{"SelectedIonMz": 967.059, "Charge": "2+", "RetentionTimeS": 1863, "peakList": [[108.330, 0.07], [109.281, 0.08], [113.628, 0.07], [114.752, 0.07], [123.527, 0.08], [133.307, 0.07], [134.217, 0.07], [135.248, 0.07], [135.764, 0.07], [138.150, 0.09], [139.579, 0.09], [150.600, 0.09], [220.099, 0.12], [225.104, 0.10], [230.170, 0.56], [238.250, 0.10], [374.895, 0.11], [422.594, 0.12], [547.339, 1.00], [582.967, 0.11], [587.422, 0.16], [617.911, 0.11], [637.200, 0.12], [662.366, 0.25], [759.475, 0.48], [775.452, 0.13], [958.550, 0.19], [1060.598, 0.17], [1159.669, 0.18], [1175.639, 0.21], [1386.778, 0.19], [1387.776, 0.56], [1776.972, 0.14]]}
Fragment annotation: [(547.339, "y3"), (662.366, "y4"), (775.452, "y5"), (587.422, "b1"), (759.475, "b3"), (1386.778, "b8"), (958.550, "p-NH3²⁺"), (230.170, "whole tag")]
Putative peptide: (+229.16)-K(+229.16)GDHYVLN(+0.98)GNK(+229.16)
How sure: 0.99
Modified residues: a TMT 6/10/11-plex tag on the N-terminus, a TMT 6/10/11-plex tag on K1, deamidation on N8 and a TMT 6/10/11-plex tag on K11; Formula: C78[13C]12H144N19[15N]3O24; Monoisotopic mass: 1932.1037 Da; Intensity explained: 49%; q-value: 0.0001; Protein match: Isovaleryl-CoA dehydrogenase, mitochondrial (IVD, A0ABI7Y7Z3); Location: 189-199; Measured neutral mass: 1932.103 Da; Residues whose order the peaks leave open: G2-D3, H4-V6, G9-K11

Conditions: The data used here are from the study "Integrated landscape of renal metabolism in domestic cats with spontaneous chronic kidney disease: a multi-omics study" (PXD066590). Origin (species): Felis catus. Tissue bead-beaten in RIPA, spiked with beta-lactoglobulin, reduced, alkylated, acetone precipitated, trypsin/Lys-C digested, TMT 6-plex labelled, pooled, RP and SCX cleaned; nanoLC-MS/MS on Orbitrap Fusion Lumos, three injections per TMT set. Protease: trypsin. Acquisition instrument: Orbitrap Fusion Lumos.